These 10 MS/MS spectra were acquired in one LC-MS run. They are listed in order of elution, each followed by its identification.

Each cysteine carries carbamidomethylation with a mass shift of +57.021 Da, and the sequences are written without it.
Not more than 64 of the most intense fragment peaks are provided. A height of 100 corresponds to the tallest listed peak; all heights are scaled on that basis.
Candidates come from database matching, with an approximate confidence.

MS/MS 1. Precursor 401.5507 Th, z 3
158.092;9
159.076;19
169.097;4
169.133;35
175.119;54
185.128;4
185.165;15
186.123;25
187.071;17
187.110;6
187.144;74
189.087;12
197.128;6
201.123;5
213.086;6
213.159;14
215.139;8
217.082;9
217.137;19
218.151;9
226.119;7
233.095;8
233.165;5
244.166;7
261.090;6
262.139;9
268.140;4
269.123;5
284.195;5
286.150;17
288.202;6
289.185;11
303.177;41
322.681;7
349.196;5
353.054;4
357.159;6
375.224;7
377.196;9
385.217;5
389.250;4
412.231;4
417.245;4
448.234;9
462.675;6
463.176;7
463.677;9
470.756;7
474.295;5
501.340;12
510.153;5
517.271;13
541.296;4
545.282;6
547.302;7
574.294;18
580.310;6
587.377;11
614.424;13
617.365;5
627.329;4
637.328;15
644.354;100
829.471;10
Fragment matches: [(175.12, "y1 +R"), (288.20, "y2 +I"), (448.23, "y3 +C"), (547.30, "y4 +V"), (644.35, "y5 +P"), (322.68, "y5++"), (829.47, "y7 +GK"), (545.28, "y9++ +ME"), (158.09, "y1-NH3"), (627.33, "y5-NH3"), (470.76, "y8-H2O++"), (217.14, "a2"), (357.16, "internal-PVC")]
Proposed peptide: IMEGKPVCIR
Confidence in the match: very high

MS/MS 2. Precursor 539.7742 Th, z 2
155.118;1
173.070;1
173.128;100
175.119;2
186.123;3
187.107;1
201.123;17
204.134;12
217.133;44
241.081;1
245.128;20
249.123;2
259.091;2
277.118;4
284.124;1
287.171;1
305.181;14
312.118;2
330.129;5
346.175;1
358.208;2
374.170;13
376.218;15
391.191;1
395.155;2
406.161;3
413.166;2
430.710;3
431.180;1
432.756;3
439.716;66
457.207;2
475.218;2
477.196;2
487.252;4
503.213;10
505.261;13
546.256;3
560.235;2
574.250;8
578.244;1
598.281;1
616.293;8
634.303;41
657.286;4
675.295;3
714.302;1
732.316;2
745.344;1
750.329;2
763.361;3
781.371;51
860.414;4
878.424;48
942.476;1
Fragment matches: [(204.13, "y2 +GK"), (305.18, "y3 +T"), (376.22, "y4 +A"), (505.26, "y5 +E"), (634.30, "y6 +E"), (781.37, "y7 +F"), (391.19, "y7++"), (878.42, "y8 +P"), (439.72, "y8++"), (201.12, "b2 +TV"), (186.12, "y2-H2O"), (187.11, "y2-NH3"), (287.17, "y3-H2O"), (358.21, "y4-H2O"), (487.25, "y5-H2O"), (616.29, "y6-H2O"), (763.36, "y7-H2O"), (860.41, "y8-H2O"), (430.71, "y8-H2O++"), (173.13, "a2"), (217.13, "internal-PF-CO"), (241.08, "internal-EE-H2O"), (245.13, "internal-PF"), (249.12, "internal-FE-CO"), (259.09, "internal-EE"), (277.12, "internal-FE"), (312.12, "internal-EEA-H2O"), (330.13, "internal-EEA"), (374.17, "internal-PFE"), (406.16, "internal-FEE"), (477.20, "internal-FEEA"), (503.21, "internal-PFEE"), (574.25, "internal-PFEEA"), (675.30, "internal-PFEEAT")]
Proposed peptide: TVPFEEATGK
Confidence in the match: very high

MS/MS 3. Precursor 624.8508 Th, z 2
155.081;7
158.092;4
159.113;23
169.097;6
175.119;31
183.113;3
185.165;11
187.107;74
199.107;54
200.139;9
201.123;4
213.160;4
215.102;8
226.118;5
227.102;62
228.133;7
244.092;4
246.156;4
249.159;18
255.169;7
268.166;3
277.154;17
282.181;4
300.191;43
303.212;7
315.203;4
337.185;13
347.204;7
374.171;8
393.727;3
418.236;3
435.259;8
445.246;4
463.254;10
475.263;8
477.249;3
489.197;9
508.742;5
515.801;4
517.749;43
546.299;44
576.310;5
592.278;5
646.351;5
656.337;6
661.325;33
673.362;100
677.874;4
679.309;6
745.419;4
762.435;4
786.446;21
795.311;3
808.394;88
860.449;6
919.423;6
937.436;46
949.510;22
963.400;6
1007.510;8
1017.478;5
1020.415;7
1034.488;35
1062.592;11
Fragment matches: [(175.12, "y1 +R"), (576.31, "y5"), (673.36, "y6 +P"), (337.19, "y6++"), (786.45, "y7 +I"), (393.73, "y7++"), (949.51, "y8 +Y"), (475.26, "y8++"), (1062.59, "y9 +L"), (187.11, "b2 +SV"), (300.19, "b3 +L"), (463.25, "b4 +Y"), (158.09, "y1-NH3"), (656.34, "y6-NH3"), (169.10, "b2-H2O"), (282.18, "b3-H2O"), (445.25, "b4-H2O"), (159.11, "a2"), (435.26, "a4"), (268.17, "internal-IPG")]
Proposed peptide: SVLYIPGSKER
Confidence in the match: very high
Probable second peptide in the scan: DVPEFDAQTAR [z=2] - b2 215.10, y2 246.16, y3 347.20, y5 546.30, y6 661.33, y7 808.39, y8 937.44, y9 1034.49

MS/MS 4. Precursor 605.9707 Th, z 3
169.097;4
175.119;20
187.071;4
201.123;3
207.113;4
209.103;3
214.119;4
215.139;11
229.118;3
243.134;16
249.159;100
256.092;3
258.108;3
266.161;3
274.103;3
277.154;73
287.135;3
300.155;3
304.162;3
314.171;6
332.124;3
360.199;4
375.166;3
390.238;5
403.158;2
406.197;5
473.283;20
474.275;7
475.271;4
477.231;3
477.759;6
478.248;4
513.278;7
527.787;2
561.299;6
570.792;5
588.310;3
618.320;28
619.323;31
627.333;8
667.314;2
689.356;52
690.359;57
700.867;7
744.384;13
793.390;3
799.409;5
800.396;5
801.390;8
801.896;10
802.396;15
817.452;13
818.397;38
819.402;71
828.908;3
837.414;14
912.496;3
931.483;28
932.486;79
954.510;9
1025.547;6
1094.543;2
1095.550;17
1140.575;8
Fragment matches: [(175.12, "y1 +R"), (360.20, "y3 +GQ"), (473.28, "y4 +L"), (588.31, "y5 +D"), (689.36, "y6 +T"), (817.45, "y7 +K"), (954.51, "y8 +H"), (477.76, "y8++"), (1025.55, "y9 +A"), (513.28, "y9++"), (1140.58, "y10 +D"), (570.79, "y10++"), (627.33, "y11++ +L"), (700.87, "y12++ +F"), (744.38, "y13++ +S"), (801.90, "y14++ +D"), (837.41, "y15++ +A"), (214.12, "b3 +AAA"), (793.39, "y14-NH3++"), (828.91, "y15-NH3++"), (256.09, "internal-ADS-H2O"), (258.11, "internal-AAD"), (274.10, "internal-ADS"), (300.16, "internal-LDA"), (802.40, "y14++ M+1")]
Proposed peptide: AAADSFLDAHKTDLGQR
Confidence in the match: very high

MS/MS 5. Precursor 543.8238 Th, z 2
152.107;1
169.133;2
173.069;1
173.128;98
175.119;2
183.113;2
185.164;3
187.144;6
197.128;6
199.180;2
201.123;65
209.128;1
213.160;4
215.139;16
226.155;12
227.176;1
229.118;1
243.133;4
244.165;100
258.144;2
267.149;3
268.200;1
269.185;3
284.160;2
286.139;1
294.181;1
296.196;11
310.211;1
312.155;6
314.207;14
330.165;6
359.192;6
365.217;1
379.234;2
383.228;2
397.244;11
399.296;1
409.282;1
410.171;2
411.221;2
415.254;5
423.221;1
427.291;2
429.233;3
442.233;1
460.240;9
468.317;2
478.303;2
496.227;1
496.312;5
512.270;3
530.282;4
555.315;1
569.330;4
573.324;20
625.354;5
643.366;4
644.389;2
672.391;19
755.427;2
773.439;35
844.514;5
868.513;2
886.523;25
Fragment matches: [(244.17, "y2 +PK"), (359.19, "y3 +D"), (460.24, "y4 +T"), (573.32, "y5 +L"), (672.39, "y6 +V"), (773.44, "y7 +T"), (886.52, "y8 +L"), (201.12, "b2 +SL"), (314.21, "b3 +L"), (415.25, "b4 +T"), (226.16, "y2-H2O"), (442.23, "y4-H2O"), (555.32, "y5-H2O"), (755.43, "y7-H2O"), (868.51, "y8-H2O"), (183.11, "b2-H2O"), (296.20, "b3-H2O"), (397.24, "b4-H2O"), (496.31, "b5-H2O"), (173.13, "a2"), (185.16, "internal-VL-CO"), (187.14, "internal-LT-CO"), (197.13, "internal-LT-H2O"), (199.18, "internal-LL-CO"), (213.16, "internal-VL"), (215.14, "internal-LT"), (227.18, "internal-LL"), (312.16, "internal-LTD-H2O"), (330.17, "internal-LTD"), (427.29, "internal-LLTV"), (429.23, "internal-VLTD")]
Proposed peptide: SLLTVLTDPK
Confidence in the match: very high

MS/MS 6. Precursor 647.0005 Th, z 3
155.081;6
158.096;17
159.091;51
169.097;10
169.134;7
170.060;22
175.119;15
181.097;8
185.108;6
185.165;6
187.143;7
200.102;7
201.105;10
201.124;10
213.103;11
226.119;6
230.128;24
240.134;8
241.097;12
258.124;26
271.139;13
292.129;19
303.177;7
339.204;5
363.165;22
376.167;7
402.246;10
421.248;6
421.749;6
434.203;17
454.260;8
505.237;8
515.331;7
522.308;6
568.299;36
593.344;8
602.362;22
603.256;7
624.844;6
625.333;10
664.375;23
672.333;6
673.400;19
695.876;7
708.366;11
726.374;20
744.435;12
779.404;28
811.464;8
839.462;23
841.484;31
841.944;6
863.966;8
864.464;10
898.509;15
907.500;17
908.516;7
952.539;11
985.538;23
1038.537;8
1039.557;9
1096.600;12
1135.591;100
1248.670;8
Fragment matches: [(175.12, "y1 +R"), (522.31, "y4 +FLS"), (593.34, "y5 +A"), (664.38, "y6 +A"), (779.40, "y7 +D"), (907.50, "y8 +K"), (454.26, "y8++"), (1038.54, "y9 +M"), (1135.59, "y10 +P"), (568.30, "y10++"), (1248.67, "y11 +I"), (624.84, "y11++"), (695.88, "y13++ +AA"), (258.12, "b2 +WA"), (603.26, "b5-NH3"), (230.13, "a2"), (200.10, "internal-QA"), (201.12, "internal-LS"), (271.14, "internal-QAA"), (292.13, "internal-YQ"), (363.17, "internal-AYQ"), (434.20, "internal-AYQA"), (159.09, "imm. W")]
Proposed peptide: WAYQAAIPMKDAAFLSR
Confidence in the match: very high

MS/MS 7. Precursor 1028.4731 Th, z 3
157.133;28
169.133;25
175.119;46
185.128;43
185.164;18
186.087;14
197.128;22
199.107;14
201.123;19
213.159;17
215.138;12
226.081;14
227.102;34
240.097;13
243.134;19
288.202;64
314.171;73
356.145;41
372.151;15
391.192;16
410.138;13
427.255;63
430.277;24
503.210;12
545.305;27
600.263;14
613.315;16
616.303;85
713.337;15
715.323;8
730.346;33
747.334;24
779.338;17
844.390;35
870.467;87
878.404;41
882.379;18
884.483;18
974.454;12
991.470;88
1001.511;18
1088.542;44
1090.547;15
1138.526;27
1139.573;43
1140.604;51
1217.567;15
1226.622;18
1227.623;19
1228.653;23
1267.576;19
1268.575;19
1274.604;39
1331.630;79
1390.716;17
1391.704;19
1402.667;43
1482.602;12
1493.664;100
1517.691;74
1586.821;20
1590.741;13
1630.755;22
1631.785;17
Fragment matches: [(175.12, "y1 +R"), (391.19, "y3 +SE"), (616.30, "y5 +PQ"), (730.35, "y6 +N"), (844.39, "y7 +N"), (1138.53, "y9 +FF"), (1267.58, "y10 +E"), (1493.66, "y12 +PE"), (747.33, "y12++"), (213.16, "b2 +VI"), (878.40, "b8"), (1090.55, "b10 +IV"), (1590.74, "b14"), (974.45, "b9-NH3"), (185.16, "a2"), (356.15, "internal-EPE"), (372.15, "internal-EQN"), (410.14, "internal-FM(ox)D"), (503.21, "internal-PEEF"), (1268.58, "y10 M+1")]
Proposed peptide: VIFM(ox)DAGQIVEQNEPEEFFNNPQSER
Confidence in the match: high

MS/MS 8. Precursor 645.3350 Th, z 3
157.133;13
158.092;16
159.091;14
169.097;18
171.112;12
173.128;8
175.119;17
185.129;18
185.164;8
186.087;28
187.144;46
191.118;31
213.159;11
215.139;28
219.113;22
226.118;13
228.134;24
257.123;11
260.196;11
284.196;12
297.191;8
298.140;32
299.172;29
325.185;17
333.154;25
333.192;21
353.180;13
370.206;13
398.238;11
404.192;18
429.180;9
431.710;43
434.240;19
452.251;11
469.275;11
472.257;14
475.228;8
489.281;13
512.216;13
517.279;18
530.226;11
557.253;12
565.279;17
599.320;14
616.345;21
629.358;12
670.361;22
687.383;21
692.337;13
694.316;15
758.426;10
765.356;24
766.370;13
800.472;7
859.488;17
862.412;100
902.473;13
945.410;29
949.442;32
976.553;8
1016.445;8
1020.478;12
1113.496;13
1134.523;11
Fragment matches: [(333.19, "y2 +WK"), (434.24, "y3 +T"), (565.28, "y4 +M"), (694.32, "y5 +E"), (765.36, "y6 +A"), (862.41, "y7 +P"), (431.71, "y7++"), (949.44, "y8 +S"), (475.23, "y8++"), (1020.48, "y9 +A"), (1134.52, "y10 +N"), (219.11, "b2 +FA"), (333.15, "b3 +N"), (404.19, "b4 +A"), (517.28, "b5 +L"), (616.35, "b6 +V"), (687.38, "b7 +A"), (800.47, "b8 +L"), (599.32, "b6-NH3"), (670.36, "b7-NH3"), (191.12, "a2"), (489.28, "a5"), (157.13, "internal-AL-CO"), (158.09, "internal-AN-CO"), (169.10, "internal-PA"), (171.11, "internal-VA"), (185.13, "internal-AL"), (185.16, "internal-LV-CO"), (186.09, "internal-AN"), (213.16, "internal-LV"), (228.13, "internal-LN"), (257.12, "internal-ANA"), (284.20, "internal-ALV"), (298.14, "internal-PAE"), (299.17, "internal-NAL"), (370.21, "internal-ANAL"), (398.24, "internal-NALV"), (429.18, "internal-PAEM"), (530.23, "internal-PAEMT"), (159.09, "imm. W")]
Proposed peptide: FANALVALNASPAEMTWK
Confidence in the match: very high

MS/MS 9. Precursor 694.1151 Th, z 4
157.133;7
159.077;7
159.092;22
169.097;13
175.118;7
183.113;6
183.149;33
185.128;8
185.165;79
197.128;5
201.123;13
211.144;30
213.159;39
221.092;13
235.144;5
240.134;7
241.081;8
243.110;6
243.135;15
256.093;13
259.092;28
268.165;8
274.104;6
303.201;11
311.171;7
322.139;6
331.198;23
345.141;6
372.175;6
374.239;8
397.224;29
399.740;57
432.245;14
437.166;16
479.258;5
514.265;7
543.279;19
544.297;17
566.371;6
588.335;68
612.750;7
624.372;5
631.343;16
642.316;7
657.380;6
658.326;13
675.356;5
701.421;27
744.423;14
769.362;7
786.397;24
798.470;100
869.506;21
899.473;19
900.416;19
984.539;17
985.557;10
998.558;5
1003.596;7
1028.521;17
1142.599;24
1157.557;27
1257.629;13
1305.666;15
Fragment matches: [(303.20, "y3 +GVK"), (432.25, "y4 +E"), (588.34, "y6 +GV"), (701.42, "y7 +L"), (798.47, "y8 +P"), (399.74, "y8++"), (869.51, "y9 +A"), (984.54, "y10 +D"), (1142.60, "y12 +GT"), (1305.67, "y13 +Y"), (213.16, "b2 +IV"), (185.17, "a2"), (159.08, "internal-GT"), (169.10, "internal-AP"), (183.15, "internal-PL-CO"), (197.13, "internal-VP"), (211.14, "internal-PL"), (221.09, "internal-YG"), (241.08, "internal-EE-H2O"), (243.11, "internal-NQ"), (243.14, "internal-LE"), (256.09, "internal-GTD-H2O"), (259.09, "internal-EE"), (268.17, "internal-PLG"), (274.10, "internal-GTD"), (322.14, "internal-YGT"), (345.14, "internal-GTDA"), (372.18, "internal-LEE"), (397.22, "internal-PLW"), (437.17, "internal-YGTD"), (786.40, "internal-PLWFNQ"), (159.09, "imm. W")]
Proposed peptide: IVPLWFNQLEEVYGTDAPLGVEGVK
Confidence in the match: high

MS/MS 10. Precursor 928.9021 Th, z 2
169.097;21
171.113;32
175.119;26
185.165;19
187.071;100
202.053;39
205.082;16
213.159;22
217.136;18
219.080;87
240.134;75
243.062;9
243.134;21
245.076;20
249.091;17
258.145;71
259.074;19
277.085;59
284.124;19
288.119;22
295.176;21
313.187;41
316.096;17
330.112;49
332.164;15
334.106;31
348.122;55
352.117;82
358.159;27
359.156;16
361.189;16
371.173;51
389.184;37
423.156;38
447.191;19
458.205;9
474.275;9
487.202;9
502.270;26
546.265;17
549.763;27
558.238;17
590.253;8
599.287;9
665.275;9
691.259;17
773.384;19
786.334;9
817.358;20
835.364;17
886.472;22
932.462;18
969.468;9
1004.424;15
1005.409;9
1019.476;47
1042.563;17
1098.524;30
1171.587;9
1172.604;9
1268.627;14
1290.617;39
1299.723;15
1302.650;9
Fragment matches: [(205.08, "y2 +EG"), (352.12, "y3 +M(ox)"), (423.16, "y4 +A"), (665.28, "y6 +LE"), (171.11, "b2 +GL"), (258.15, "b3 +S"), (389.18, "b4 +M"), (502.27, "b5 +I"), (835.36, "b8 +SDM"), (187.07, "y2-H2O"), (288.12, "y3-CH4SO"), (334.11, "y3-H2O"), (359.16, "y4-CH4SO"), (1004.42, "y9-H2O"), (240.13, "b3-H2O"), (371.17, "b4-H2O"), (817.36, "b8-H2O"), (361.19, "a4"), (474.28, "a5"), (330.11, "internal-EAM(ox)-H2O"), (332.16, "internal-LSM"), (348.12, "internal-EAM(ox)"), (358.16, "internal-IDE"), (447.19, "internal-MISD"), (487.20, "internal-DELE")]
Proposed peptide: GLSMISDMIDELEAM(ox)EG
Confidence in the match: very high
Probable second peptide in the scan: AASRPVNDSAEVAQVGTISANGESEIGR [z=3] - y1 175.12, b10 969.47, y10 1019.48, b11 1098.52, b13 1268.63

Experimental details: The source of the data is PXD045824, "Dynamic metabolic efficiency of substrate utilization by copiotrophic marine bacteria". The study covers Alteromonas macleodii and Ruegeria pomeroyi DSS-3. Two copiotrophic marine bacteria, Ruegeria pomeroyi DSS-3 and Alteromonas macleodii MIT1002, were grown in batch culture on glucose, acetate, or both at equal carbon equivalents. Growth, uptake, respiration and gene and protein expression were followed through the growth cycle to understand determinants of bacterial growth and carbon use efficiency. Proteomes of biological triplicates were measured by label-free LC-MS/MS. The sample: strain: DSS-3; material: cells; medium: acetate. Digestion: trypsin. Acquisition instrument: Orbitrap Fusion.